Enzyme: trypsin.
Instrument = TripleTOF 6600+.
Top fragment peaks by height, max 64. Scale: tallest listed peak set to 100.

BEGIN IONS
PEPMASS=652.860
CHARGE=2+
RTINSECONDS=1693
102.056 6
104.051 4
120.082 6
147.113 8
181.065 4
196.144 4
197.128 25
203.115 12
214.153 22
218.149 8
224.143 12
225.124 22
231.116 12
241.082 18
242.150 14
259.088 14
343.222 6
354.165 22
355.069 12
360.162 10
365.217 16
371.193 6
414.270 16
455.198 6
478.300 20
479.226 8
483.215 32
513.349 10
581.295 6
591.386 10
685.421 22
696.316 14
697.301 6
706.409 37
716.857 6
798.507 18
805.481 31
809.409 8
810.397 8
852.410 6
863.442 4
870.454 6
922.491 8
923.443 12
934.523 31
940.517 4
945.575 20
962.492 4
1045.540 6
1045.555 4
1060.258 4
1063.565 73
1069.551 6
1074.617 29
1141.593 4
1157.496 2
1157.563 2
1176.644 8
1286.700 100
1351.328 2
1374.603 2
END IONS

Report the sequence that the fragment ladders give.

Precursor m/z 652.860, charge 2+, neutral mass 1303.705 Da.

y series read C-terminus first; origin at water plus a proton (19.018):
y1 147.113: +128.095 = K
y2 218.149: +71.036 = A
y3 365.217: +147.068 = F
y4 478.300: +113.083 = L/I
y5 591.386: +113.086 = L/I
y6 706.409: +115.023 = D
y7 805.481: +99.072 = V
y8 934.523: +129.042 = E
y9 1063.565: +129.042 = E
y10 1176.644: +113.079 = L/I
Gap between the last y ion and the whole peptide (MH+): 128.07 = Q

Starting from a proton (1.007), the b series reads from the N-terminus:
b2 242.150: +241.143 = a mass that would fit L/I + Q
b3 371.193: +129.043 = E

For the matched peptide, QLEEVDIIFAK, the calculated mass is 1303.702 Da. These steps cannot tell L from I.

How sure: very strong
Fragment ions: 1063.565 y9+, 706.409 y6+, 483.215 b4-NH3+, 805.481 y7+, 934.523 y8+, 214.153 a2+, 354.165 b3-NH3+, 225.124 b2-NH3+, 478.300 y4+, 365.217 y3+, 242.150 b2+, 696.316 b6-H2O+, 224.143 b2-H2O+, 591.386 y5+, 1176.644 y10+, 147.113 y1+, 218.149 y2+, 809.409 b7-H2O+, 810.397 b7-NH3+, 922.491 b8-H2O+, 697.301 b6-NH3+, 102.056 Imm-E, 120.082 Imm-F, 371.193 b3+, 581.295 b5-H2O+, 1069.551 b9-H2O+, 1045.555 y9-H2O+, 1141.593 b10-NH3+
Likely co-fragmented peptide: MVEFLTAVAPVK, charge 2, m/z 652.86; its peaks: 231.116 b2+, 414.270 y4+, 685.421 y7+, 798.507 y8+, 945.575 y9+, 1074.617 y10+